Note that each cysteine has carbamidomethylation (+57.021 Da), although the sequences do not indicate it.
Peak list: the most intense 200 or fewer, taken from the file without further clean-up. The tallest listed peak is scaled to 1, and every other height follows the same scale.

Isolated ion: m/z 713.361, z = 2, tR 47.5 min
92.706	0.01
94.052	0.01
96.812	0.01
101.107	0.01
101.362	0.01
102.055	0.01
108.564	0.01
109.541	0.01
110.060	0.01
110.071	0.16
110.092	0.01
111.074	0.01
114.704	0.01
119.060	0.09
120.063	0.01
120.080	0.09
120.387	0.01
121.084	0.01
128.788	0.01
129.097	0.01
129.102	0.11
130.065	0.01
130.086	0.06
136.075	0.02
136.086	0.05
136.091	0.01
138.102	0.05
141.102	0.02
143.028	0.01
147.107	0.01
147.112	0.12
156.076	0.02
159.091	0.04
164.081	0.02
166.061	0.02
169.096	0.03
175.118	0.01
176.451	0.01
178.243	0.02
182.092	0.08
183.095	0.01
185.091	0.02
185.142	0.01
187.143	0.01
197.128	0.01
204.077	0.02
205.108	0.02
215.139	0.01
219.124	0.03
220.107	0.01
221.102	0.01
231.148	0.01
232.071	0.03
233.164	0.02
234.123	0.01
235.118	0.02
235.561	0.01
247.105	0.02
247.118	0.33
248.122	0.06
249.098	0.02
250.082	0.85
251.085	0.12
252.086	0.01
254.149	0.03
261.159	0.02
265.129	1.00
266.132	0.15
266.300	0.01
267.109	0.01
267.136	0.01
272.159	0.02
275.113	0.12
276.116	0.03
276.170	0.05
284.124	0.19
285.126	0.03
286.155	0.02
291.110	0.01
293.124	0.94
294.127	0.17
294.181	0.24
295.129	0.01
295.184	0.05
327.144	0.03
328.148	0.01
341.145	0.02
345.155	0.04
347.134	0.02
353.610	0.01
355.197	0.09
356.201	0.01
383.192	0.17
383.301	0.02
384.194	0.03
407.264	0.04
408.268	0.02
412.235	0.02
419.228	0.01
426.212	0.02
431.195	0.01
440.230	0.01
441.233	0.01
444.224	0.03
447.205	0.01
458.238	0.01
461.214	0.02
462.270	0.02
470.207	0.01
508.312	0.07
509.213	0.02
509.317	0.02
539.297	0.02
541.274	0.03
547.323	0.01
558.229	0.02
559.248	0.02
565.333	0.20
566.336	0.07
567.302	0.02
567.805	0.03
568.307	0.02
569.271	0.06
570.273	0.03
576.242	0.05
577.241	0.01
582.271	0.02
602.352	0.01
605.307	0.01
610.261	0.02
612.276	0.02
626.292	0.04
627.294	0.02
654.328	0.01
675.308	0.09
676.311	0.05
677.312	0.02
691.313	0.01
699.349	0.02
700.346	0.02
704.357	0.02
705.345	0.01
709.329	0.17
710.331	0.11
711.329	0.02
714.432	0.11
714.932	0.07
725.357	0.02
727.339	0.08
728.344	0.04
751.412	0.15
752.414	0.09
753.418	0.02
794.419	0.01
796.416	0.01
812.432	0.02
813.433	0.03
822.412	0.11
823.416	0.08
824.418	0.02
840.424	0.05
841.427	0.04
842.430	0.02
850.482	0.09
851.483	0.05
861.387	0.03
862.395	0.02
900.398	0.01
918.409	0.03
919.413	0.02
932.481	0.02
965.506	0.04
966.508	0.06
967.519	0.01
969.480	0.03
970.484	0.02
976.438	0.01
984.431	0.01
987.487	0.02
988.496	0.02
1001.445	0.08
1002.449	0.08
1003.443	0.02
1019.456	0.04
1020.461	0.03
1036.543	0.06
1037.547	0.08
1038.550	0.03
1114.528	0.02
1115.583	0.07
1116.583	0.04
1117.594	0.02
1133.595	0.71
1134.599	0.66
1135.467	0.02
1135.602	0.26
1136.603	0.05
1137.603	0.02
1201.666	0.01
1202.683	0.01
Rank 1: (+26)-EHPADVWGTIFK - moderate
Neutral mass: 1424.707 Da
Peak labels:
101.107 → K immonium
102.055 → E immonium
110.071 → H immonium
111.074 → H immonium 13C
120.080 → F immonium
121.084 → F immonium 13C
129.102 → y1-18
130.086 → y1-17
141.102 → int(PA-28)
147.112 → y1
159.091 → W immonium
169.096 → int(PA)
187.143 → int(TI-28)
197.128 → int(TI-18)
215.139 → int(TI)
233.164 → int(IF-28)
235.118 → int(HP)
254.149 → int(GTI-18)
261.159 → int(IF)
265.129 → a2
266.132 → a2 13C
267.136 → a2 13C2
272.159 → int(GTI)
275.113 → b2-18
276.116 → b2-18 13C
276.170 → y2-18
284.124 → int(PAD)
285.126 → int(PAD) 13C
286.155 → int(VW)
293.124 → b2
294.127 → b2 13C
294.181 → y2
295.129 → b2 13C2
295.184 → y2 13C
327.144 → int(WGT-18)
328.148 → int(WGT-18) 13C
345.155 → int(WGT)
383.192 → int(PADV)
384.194 → int(PADV) 13C
407.264 → y3
408.268 → y3 13C
419.228 → int(GTIF)
431.195 → b7^2
444.224 → int(VWGT)
458.238 → int(WGTI)
461.214 → b4
508.312 → y4
509.317 → y4 13C
547.323 → y5-18
558.229 → b5-18
565.333 → y5
566.336 → y5 13C
567.302 → y10^2
569.271 → int(PADVW)
570.273 → int(PADVW) 13C
576.242 → b5
577.241 → b5 13C
626.292 → int(PADVWG)
627.294 → int(PADVWG) 13C
675.308 → b6
676.311 → b6 13C
677.312 → b6 13C2
704.357 → p-18^2
751.412 → y6
752.414 → y6 13C
753.418 → y6 13C2
850.482 → y7
851.483 → y7 13C
861.387 → b7
862.395 → b7 13C
900.398 → b8-18
918.409 → b8
919.413 → b8 13C
965.506 → y8
1001.445 → b9-18
1002.449 → b9-18 13C
1003.443 → b9-18 13C2
1019.456 → b9
1020.461 → b9 13C
1036.543 → y9
1037.547 → y9 13C
1038.550 → y9 13C2
1114.528 → b10-18
1115.583 → y10-18
1116.583 → y10-18 13C
1117.594 → y10-18 13C2
1133.595 → y10
1134.599 → y10 13C
1135.602 → y10 13C2
1136.603 → y10 13C3

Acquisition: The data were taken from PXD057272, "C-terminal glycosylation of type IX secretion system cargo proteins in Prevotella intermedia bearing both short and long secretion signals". Sampled organism(s): Prevotella intermedia ATCC 25611 = DSM 20706. Cleaved with trypsin. Analysis was carried out on Orbitrap Fusion Lumos.